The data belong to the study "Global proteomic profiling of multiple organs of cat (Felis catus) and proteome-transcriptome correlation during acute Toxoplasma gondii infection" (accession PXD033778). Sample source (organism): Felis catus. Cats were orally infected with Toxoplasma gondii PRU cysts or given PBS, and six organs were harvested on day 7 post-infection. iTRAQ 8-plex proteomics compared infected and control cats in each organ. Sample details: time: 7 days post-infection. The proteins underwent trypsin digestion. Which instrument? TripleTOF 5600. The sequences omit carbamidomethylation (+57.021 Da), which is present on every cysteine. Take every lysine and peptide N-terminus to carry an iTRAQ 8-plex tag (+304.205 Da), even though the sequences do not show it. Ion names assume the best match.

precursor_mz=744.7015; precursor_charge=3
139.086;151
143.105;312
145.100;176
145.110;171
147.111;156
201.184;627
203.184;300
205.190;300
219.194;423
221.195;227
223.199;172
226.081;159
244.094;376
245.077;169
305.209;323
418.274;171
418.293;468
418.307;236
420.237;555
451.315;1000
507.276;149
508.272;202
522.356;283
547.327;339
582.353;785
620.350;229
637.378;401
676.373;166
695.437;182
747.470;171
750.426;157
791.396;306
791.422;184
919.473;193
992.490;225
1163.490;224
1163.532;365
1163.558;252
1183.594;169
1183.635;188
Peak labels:
- 451.32: y1
- 582.35: y2
- 695.44: y3
- 418.29: b1
- 547.33: b2
- 676.37: b3
- 791.40: b4
- 919.47: b5
- 1163.53: b7
- 305.21: intact tag
Possible identities:
#1 LEEDQEDMNELMK (confidence 99%)
Formula: C79[13C]14H154N22[15N]2O34S2
Monoisotopic mass: 2231.0911 Da
Error: -3.8 ppm
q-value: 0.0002
Precursor neutral mass: 2231.083 Da
Stretches of unproven order: E6-D7, M8-E10